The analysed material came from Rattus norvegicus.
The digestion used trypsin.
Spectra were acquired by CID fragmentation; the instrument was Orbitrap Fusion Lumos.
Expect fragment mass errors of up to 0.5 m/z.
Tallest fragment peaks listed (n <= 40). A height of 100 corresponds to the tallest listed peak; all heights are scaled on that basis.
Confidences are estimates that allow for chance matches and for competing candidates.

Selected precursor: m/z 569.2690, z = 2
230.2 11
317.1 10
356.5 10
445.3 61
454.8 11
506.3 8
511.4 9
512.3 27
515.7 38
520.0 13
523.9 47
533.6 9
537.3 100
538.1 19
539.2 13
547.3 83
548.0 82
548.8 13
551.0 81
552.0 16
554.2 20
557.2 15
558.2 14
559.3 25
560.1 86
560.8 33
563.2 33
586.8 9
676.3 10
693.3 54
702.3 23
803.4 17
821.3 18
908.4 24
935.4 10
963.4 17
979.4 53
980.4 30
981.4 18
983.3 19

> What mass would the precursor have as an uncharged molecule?
Taking the proton mass 1.00728 off the m/z and then multiplying by 2 gives 1136.523 Da.

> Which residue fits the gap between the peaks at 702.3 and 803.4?
The spacing comes out at 101.1. That corresponds to threonine (T), residue mass 101.0.

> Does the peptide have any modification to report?
Yes. Modification list: a TMT 6/10/11-plex tag on the N-terminus, carbamidomethylation on C4 and carbamidomethylation on C6.

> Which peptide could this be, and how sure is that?
[TMT6plex]-SQPC[Carbamidomethyl]TC[Carbamidomethyl]R (prob. 98%)

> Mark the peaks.
b1 or y2-H2O = 317.1, b2 = 445.3, parent-H2O(2+) = 560.1, y5-NH3 = 676.3, y5 = 693.3, b4 = 702.3, b5 = 803.4, y6 = 821.3, a6 = 935.4, b6 = 963.4

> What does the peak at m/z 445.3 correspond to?
Peak at m/z 445.3, assigned b2: the first 2 residues (SQ), charge 1+.

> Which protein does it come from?
CMP-N-acetylneuraminate-beta-galactosamide-alpha-2,3-sialyltransferase 1 (St3gal1, Q6H8N0), residues 56 to 62.

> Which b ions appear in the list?
b2, b4, b5 and b6.